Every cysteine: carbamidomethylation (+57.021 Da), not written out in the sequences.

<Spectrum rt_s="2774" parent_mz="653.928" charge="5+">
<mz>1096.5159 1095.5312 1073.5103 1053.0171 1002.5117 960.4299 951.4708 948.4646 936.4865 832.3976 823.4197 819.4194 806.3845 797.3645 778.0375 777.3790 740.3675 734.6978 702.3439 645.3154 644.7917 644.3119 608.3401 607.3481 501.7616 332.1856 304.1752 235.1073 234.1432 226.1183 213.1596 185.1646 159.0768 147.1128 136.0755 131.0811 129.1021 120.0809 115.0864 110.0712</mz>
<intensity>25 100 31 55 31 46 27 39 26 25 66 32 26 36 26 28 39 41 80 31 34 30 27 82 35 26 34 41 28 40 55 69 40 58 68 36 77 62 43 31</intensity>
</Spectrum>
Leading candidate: RHLANATTDLMKLDHEEEPQLSEPYLSK
Probability correct: 90%
Modified residues: none
Chemical formula: C141H225N39O48S
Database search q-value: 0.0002
Neutral mass: 3264.604 Da
Order not shown by the fragments: R1-A6, T7-E18, S22-E23, P24-L26
Assignments: y(5) (607.3481); b(18)+++ (702.3439); y(1)-H2O (129.1021); immonium Y (136.0755); y(7) (823.4197); y(1) (147.1128); b(18)++ (1053.0171); b(19)+++ (734.6978); y(16)-H2O++ (948.4646); y(5)++ (304.1752); immonium H (110.0712); b(20)+++ (777.3790); y(2) (234.1432); b(6)++ (332.1856); y(8) (936.4865); y(7)-NH3 (806.3845)

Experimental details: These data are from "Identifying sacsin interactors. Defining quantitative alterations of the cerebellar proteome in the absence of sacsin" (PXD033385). The study's record names Homo sapiens and Mus musculus. Peptides were generated by digestion with trypsin. These are HCD spectra.